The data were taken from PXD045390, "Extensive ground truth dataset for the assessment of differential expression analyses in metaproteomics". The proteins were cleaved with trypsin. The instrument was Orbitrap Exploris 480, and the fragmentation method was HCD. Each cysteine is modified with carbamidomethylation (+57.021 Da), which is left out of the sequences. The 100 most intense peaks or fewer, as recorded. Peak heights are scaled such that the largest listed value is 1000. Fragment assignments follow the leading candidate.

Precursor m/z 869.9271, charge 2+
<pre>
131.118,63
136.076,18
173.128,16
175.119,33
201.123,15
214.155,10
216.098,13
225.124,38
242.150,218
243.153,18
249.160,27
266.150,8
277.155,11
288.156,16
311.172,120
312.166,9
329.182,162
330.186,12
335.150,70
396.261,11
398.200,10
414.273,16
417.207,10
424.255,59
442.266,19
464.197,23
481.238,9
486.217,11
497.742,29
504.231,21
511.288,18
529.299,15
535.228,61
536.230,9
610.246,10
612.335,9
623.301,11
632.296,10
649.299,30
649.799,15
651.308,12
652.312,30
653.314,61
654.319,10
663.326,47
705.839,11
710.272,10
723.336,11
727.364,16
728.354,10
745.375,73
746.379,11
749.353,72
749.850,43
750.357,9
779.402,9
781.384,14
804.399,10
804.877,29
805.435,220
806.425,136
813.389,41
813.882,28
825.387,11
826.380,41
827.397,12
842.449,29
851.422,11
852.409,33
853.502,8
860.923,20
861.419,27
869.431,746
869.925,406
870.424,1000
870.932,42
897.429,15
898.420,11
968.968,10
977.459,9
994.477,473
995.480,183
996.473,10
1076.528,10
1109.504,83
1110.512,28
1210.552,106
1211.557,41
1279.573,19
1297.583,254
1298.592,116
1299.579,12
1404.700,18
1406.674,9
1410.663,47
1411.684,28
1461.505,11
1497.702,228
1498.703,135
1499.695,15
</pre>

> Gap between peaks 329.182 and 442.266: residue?
The spacing comes out at 113.084. That corresponds to leucine or isoleucine (L/I), residue mass 113.084.

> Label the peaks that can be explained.
y(1)+ (175.12) | y(2)+ (335.15) | y(3)+ (464.20) | y(4)+ (535.23) | y(5)+ (663.33) | y(6)+ (826.38) | y(7)+ (897.43) | y(8)+ (994.48) | y(8)++ (497.74) | y(9)+ (1109.50) | y(10)+ (1210.55) | y(11)+ (1297.58) | y(11)++ (649.30) | y(12)+ (1410.66) | y(12)++ (705.84) | y(13)+ (1497.70) | y(13)++ (749.35) | y(14)++ (813.39) | b(2)+ (242.15) | b(3)+ (329.18) | b(4)+ (442.27) | b(5)+ (529.30) | b(7)+ (745.38) | b(10)+ (1076.53) | b(13)+ (1404.70) | y(8)-NH3+ (977.46) | y(11)-H2O+ (1279.57) | y(14)-NH3++ (804.88) | b(2)-NH3+ (225.12) | b(3)-H2O+ (311.17) | b(4)-H2O+ (424.26) | b(5)-H2O+ (511.29) | b(6)-H2O+ (612.34) | b(7)-H2O+ (727.36) | b(7)-NH3+ (728.35) | a(2)+ (214.16) | a(4)+ (414.27) | precursor-H2O++ (860.92) | precursor-NH3++ (861.42) | precursor++ (869.93) | internal-SI-CO (173.13) | internal-SI (201.12) | internal-QS (216.10) | internal-SIS (288.16) | immonium Y (136.08) | b(2)+ M+1 (243.15) | b(3)+ M+1 (330.19) | y(4)+ M+1 (536.23) | y(11)++ M+1 (649.80) | b(7)+ M+1 (746.38) | y(13)++ M+1 (749.85) | y(13)++ M+2 (750.36) | y(8)+ M+1 (995.48) | y(9)+ M+1 (1110.51) | y(10)+ M+1 (1211.56) | y(11)+ M+1 (1298.59) | y(13)+ M+1 (1498.70) | y(13)+ M+2 (1499.70)

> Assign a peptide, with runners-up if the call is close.
IQSISTDPAYKAECR
Posterior probability: 0.99

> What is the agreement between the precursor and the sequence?
Referenced to the computed m/z of 869.9251, the error is +2.3 ppm.

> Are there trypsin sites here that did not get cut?
The number of missed sites is 1: after K11.

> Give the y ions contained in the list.
y1, y2, y3, y4, y5, y6, y7, y8, y9, y10, y11, y12, y13 and y14.

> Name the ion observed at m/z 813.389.
The identity of the m/z 813.389 peak is y(14)++: the last 14 residues (QSISTDPAYKAECR), charge 2+.